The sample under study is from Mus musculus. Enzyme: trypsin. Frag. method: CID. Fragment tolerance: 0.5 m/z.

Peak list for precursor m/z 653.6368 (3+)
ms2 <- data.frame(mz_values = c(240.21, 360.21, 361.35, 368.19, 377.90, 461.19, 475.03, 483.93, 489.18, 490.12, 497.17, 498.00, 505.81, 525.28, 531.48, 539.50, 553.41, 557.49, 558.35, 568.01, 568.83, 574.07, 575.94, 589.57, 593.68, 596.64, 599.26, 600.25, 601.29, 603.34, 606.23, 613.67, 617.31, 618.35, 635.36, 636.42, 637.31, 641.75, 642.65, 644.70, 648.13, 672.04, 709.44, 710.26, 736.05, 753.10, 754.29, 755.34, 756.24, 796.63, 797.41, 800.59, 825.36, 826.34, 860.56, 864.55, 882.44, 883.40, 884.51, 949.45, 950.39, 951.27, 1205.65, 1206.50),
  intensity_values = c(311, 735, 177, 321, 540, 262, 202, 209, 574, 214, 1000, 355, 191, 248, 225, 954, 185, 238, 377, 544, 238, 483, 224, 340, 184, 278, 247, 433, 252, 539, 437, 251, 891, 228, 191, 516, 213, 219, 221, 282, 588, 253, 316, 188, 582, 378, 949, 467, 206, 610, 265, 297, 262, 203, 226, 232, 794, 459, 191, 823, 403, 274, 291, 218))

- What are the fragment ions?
  b2+ = 240.21 | y3+ = 360.21 | y3+ isotope = 361.35 | b3+ = 368.19 | y4+ = 489.18 | y4+ isotope = 490.12 | y9++ = 505.81 | b5-NH3+ or y15-H2O+++ = 525.28 | y15+++ = 531.48 | b10++ = 539.50 | b11++ = 568.01 | y16+++ or y10++ = 574.07 | b6+ = 599.26 | y5+ = 617.31 | y5+ isotope = 618.35 | b13++ or y12-H2O++ = 672.04 | y13++ = 709.44 | b14++ = 736.05 | y14++ = 753.10 | y6+ = 754.29 | y15++ = 796.63 | b15++ = 800.59 | y7+ = 825.36 | y16++ = 860.56 | b16++ = 864.55 | y8+ = 882.44 | y8+ isotope = 883.40 | b9+ = 949.45 | b9+ isotope = 950.39 | b12+ = 1205.65 | b12+ isotope = 1206.50

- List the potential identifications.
  [Gln->pyro-Glu]-QQQSSGRGHQGAHQEQGR (99%)

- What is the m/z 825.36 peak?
  The identity of the m/z 825.36 peak is y7+: the last 7 residues (AHQEQGR), charge 1+.